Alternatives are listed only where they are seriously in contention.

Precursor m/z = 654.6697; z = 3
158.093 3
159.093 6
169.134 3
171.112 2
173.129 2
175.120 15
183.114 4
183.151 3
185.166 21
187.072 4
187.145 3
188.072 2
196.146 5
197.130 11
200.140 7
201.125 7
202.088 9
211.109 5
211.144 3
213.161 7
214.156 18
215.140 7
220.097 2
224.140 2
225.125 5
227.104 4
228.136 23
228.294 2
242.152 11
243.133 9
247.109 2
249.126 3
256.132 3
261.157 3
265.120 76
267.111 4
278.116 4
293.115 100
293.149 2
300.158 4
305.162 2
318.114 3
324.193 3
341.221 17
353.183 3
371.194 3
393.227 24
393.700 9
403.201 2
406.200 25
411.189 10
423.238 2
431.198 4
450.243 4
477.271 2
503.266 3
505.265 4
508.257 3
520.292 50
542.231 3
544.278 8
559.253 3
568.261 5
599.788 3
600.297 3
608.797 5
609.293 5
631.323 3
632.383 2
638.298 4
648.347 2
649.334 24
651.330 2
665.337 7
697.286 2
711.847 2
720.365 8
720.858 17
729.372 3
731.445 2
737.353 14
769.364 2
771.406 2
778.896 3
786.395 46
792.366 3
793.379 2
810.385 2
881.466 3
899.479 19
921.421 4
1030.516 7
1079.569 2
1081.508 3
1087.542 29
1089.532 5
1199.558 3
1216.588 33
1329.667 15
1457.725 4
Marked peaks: y1-NH3+ at 158.093, y1+ at 175.120, internal-LV-CO at 185.166, internal-EG at 187.072, internal-VQ-CO at 200.140, internal-LV at 213.161, internal-QI-CO at 214.156, internal-EL-CO at 215.140, internal-EL-H2O at 225.125, internal-EP at 227.104, internal-VQ at 228.136, internal-QI at 242.152, internal-EL at 243.133, internal-TF at 249.126, a2+ at 265.120, internal-HE at 267.111, b2+ at 293.115, internal-IEG at 300.158, y2-NH3+ at 305.162, internal-EGM at 318.114, internal-LVQ at 341.221, internal-QIE-H2O at 353.183, internal-QIE at 371.194, y6++ at 393.700, b3+ at 406.200, y3+ at 423.238, internal-IEGM at 431.198, y7++ at 450.243, a4+ at 477.271, y4-NH3+ at 503.266, b4+ at 505.265, y4+ at 520.292, y9++ at 544.278, y10-H2O++ at 599.788, y10++ at 608.797, y10++ iso1 at 609.293, y5-H2O+ at 631.323, y5+ at 649.334, y11++ at 665.337, y12-H2O++ at 720.365, y12-NH3++ at 720.858, y12++ at 729.372, y6-NH3+ at 769.364, y13++ at 778.896, y6+ at 786.395, y7-H2O+ at 881.466, y7+ at 899.479, y8+ at 1030.516, y9+ at 1087.542, y10-NH3+ at 1199.558, y10+ at 1216.588, y11+ at 1329.667, y12+ at 1457.725
Shortlist: {"YELVQIEGMIHEPTFR": "secure"}
Molecular formula: C89H136N22O26S | Precursor error: +7.9 ppm | Matched intensity: 78% | Bond coverage: 13 of 15 | Order not fixed by the main ion series: Y1-E2, T14-F15

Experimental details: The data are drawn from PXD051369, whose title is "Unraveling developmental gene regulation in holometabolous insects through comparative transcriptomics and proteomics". The sample was obtained from Bombyx mori. Digestion protease: trypsin. Mass spectrometer Orbitrap Exploris 480, fragmentation HCD.